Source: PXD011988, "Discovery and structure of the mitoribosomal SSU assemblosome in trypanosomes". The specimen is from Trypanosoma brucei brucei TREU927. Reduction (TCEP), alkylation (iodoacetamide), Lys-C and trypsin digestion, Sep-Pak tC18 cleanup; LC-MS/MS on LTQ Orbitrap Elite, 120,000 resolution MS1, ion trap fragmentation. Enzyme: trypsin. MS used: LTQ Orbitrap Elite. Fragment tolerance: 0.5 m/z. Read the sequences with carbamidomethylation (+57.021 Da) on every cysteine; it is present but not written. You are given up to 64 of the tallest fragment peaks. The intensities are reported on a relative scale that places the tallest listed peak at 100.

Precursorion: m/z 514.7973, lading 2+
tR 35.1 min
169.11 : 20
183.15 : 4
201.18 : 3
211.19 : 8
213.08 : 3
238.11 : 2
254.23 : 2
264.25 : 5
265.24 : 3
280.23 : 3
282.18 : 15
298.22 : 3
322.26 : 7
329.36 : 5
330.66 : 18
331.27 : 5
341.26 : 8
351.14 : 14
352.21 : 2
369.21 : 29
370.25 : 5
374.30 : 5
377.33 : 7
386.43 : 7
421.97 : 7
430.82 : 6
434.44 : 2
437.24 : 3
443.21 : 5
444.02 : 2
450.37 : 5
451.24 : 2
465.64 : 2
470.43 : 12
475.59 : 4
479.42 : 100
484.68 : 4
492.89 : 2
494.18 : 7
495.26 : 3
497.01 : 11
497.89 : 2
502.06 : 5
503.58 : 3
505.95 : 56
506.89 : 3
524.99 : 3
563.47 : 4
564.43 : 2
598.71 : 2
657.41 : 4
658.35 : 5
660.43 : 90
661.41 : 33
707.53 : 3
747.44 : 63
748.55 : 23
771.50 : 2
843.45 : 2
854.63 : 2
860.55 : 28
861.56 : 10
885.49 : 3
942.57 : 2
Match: APLSPLQFR
Probability: 99%
Not ruled out: n/a
Modifications: none | Molecular formula: C48H77N13O12 | Theoretical neutral mass: 1027.5815 Da | Precursor error: -1.4 ppm | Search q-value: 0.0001 | Species: Trypanosoma brucei
Peak assignments:
y2: 322.26
y3: 450.37
y4: 563.47
y5: 660.43
y5^2+: 330.66
y6: 747.44
y6^2+: 374.30
y7: 860.55
y7^2+: 430.82
y8^2+: 479.42
b2: 169.11
b3: 282.18
b4: 369.21
b7: 707.53
y7-NH3: 843.45
y8-H2O^2+: 470.43
b3-H2O: 264.25
b4-H2O: 351.14
a3: 254.23
a4: 341.26
precursor-H2O^2+: 505.95
b4-H2O isotope: 352.21
b4 isotope: 370.25
y4 isotope: 564.43
y5 isotope: 661.41
y6 isotope: 748.55
y7 isotope: 861.56